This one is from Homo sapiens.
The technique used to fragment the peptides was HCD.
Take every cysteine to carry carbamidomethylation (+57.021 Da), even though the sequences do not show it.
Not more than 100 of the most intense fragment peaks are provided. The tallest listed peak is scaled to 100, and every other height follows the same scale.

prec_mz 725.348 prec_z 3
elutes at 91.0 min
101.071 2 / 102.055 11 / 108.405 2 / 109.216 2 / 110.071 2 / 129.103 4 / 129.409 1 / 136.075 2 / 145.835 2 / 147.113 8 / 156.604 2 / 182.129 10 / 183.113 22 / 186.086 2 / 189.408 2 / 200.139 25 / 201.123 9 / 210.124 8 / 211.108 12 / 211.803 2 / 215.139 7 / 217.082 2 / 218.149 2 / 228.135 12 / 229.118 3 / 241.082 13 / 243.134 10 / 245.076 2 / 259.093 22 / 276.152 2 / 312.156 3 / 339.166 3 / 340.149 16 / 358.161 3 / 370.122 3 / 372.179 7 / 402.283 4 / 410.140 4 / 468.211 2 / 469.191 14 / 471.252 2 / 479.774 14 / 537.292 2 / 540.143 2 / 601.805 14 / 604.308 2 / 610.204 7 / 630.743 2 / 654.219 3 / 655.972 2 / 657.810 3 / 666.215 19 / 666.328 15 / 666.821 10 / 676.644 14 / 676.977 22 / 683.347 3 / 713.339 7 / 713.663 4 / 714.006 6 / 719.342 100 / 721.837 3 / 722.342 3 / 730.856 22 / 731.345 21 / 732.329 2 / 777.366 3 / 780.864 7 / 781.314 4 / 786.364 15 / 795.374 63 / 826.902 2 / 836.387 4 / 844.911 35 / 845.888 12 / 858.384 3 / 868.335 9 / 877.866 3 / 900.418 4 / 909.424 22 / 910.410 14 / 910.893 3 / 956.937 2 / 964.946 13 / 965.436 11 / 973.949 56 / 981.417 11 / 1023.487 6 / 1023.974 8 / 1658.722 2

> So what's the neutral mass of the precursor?
By the relation M = (m/z − 1.00728) × 3, M is 2173.022 Da.

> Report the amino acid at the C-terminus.
That is lysine (K).

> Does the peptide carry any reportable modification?
No, nothing to report.

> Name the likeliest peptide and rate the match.
1. QVEEVEEEEDEAAREVRK | 0.99

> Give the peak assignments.
101.071 [a1], 102.055 [immonium E], 129.103 [y1-H2O], 147.113 [y1], 200.139 [a2], 201.123 [internal VE-CO], 210.124 [b2-H2O], 211.108 [b2-NH3], 217.082 [internal ED-CO], 228.135 [b2], 229.118 [internal VE], 241.082 [internal EE-H2O], 245.076 [internal ED], 259.093 [internal EE], 339.166 [b3-H2O], 340.149 [b3-NH3], 358.161 [internal VEE], 402.283 [y3], 468.211 [b4-H2O], 469.191 [b4-NH3], 479.774 [y8++], 537.292 [y9++], 601.805 [y10++], 657.810 [y11-NH3++], 666.328 [y11++], 719.342 [p-H2O+++], 721.837 [y12-H2O++], 722.342 [y12-NH3++], 730.856 [y12++], 786.364 [y13-H2O++], 795.374 [y13++], 836.387 [y14-NH3++], 844.911 [y14++], 877.866 [b15-H2O++], 900.418 [y15-H2O++], 909.424 [y15++], 964.946 [y16-H2O++], 965.436 [y16-NH3++], 973.949 [y16++], 1023.487 [y17++]

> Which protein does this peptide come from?
Tubulin--tyrosine ligase-like protein 12 (TTLL12, Q14166), residues 71 to 88.

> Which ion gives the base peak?
You are looking at p-H2O+++ at m/z 719.342, which corresponds to the whole peptide after loss of water.

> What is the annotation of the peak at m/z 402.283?
The peak at m/z 402.283 is assigned to y3, which represents the last 3 residues (VRK), charge 1+.